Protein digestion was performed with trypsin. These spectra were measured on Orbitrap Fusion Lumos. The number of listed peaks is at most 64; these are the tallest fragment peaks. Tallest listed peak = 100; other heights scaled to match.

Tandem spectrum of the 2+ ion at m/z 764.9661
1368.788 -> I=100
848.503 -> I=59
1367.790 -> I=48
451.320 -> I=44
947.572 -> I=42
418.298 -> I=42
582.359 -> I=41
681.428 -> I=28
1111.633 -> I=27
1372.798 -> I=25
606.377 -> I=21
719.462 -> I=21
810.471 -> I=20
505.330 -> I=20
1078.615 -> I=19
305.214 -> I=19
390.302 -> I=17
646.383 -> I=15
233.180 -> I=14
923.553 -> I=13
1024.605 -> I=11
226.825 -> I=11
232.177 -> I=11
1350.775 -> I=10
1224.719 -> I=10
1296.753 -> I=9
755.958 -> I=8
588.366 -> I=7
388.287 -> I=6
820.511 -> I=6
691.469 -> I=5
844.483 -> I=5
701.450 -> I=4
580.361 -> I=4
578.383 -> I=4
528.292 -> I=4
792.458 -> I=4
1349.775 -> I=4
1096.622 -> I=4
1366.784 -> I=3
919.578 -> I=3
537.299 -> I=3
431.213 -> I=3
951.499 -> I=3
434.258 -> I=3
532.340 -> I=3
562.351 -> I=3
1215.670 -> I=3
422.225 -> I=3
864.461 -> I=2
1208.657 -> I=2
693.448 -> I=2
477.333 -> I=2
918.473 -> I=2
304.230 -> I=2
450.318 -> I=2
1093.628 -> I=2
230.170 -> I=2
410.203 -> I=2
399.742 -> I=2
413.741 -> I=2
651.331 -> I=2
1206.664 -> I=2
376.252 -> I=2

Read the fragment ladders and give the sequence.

A precursor at m/z 764.9661 with charge 2+ means a neutral mass of 1527.918 Da.

Stepping through the y ions from the C-terminus, beginning from water plus a proton (19.018):
y1 451.320: +432.302 = K(+304.21)
y2 582.359: +131.039 = M
y3 681.428: +99.069 = V
y4 810.471: +129.043 = E
y5 923.553: +113.082 = L/I
y6 1024.605: +101.052 = T
y7 1111.633: +87.028 = S
What is left from the last y ion to MH+: 417.29 = L/I with the terminal +304.21

b ladder from the N-terminus, baseline proton = 1.007:
b1 418.298: +417.291 = L/I with the terminal +304.21
b2 505.330: +87.032 = S
b3 606.377: +101.047 = T
b4 719.462: +113.085 = L/I
b5 848.503: +129.041 = E
b6 947.572: +99.069 = V
b7 1078.615: +131.043 = M
Subtract the last b ion from the whole peptide (MH+, less water): 432.30 = K(+304.21)

The peptide comes out as [TMTpro]-LSTLEVMK[TMTpro], calculated mass 1527.919 Da. These steps cannot tell L from I.

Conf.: very high, 99%
Explained peaks: 848.503 b5, 451.320 y1, 947.572 b6, 418.298 b1, 582.359 y2, 681.428 y3, 1111.633 y7, 606.377 b3, 719.462 b4, 810.471 y4, 505.330 b2, 1078.615 b7, 305.214 tag ion, 390.302 a1, 923.553 y5, 1024.605 y6, 755.958 p-H2O²⁺, 588.366 b3-H2O, 820.511 a5, 691.469 a4, 701.450 b4-H2O, 578.383 a3, 792.458 y4-H2O, 919.578 a6, 431.213 internal STLE, 477.333 a2, 1093.628 y7-H2O